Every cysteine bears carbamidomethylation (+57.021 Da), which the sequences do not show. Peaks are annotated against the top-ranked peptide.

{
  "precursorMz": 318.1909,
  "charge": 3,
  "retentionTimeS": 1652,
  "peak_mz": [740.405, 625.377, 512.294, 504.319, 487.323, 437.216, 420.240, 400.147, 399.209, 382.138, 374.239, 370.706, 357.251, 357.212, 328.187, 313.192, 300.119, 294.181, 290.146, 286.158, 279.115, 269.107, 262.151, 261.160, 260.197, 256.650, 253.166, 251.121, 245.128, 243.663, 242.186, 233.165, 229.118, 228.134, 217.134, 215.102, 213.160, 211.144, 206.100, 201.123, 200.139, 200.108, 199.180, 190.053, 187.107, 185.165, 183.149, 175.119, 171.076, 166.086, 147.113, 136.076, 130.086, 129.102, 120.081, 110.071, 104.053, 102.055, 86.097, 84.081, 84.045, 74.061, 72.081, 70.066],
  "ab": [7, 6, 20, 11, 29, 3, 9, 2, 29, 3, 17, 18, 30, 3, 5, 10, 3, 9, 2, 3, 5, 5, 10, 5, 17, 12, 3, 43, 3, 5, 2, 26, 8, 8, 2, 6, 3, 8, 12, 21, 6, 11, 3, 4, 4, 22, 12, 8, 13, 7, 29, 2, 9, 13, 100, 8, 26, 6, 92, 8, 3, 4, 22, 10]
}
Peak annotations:
72.081,imm V
86.097,imm L/I
110.071,imm H
175.119,y1
185.165,a2
200.108,y3^2
213.160,b2
256.650,y4^2
262.151,y2
313.192,y5^2
328.187,b3
370.706,y6^2
399.209,y3
420.240,y7^2
512.294,y4
625.377,y5
740.405,y6
Match: LVDLLHSR
ID confidence: 0.99
Modified residues: none; Elemental formula: C42H73N13O12; Cleavages seen: 7 of 7; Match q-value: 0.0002; Protein: Phosphoserine phosphatase (PSYICH_LOCUS497, A0A9P0CCH7); Neutral mass: 951.551 Da

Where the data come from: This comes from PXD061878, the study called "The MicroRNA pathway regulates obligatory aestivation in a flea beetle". Derived from Psylliodes chrysocephalus. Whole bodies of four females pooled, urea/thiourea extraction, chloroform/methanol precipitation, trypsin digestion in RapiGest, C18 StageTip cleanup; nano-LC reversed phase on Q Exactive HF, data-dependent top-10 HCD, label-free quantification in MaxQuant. Recorded for this sample: material: whole body, adult females (pool of 4). Cleavage enzyme: trypsin. Ions fragmented via HCD.